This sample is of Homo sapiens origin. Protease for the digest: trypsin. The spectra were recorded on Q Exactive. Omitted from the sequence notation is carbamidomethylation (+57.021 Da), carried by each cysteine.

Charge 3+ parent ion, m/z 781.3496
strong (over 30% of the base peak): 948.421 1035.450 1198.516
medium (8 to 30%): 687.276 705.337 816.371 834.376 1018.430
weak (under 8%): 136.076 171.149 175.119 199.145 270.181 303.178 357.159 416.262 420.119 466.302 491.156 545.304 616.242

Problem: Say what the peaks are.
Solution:
y1 +R 175.119
y2 +Q 303.178
y3 +L 416.262
y4 +E 545.304
y5 +C 705.337
y6 +E 834.376
y7 +N 948.421
y8 +S 1035.450
y9 +Y 1198.516
b2 +VV 199.145
b3 +A 270.181
b5 +PV 466.302
y6-H2O 816.371
y8-NH3 1018.430
a2 171.149
internal-PVC 357.159
internal-CGSD 420.119
internal-SNEC 491.156
internal-PVCGSD 616.242
imm Y 136.076

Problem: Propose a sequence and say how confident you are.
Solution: VVAPVCGSDASTYSNECELQR
P(correct): 99%
Also possible: none close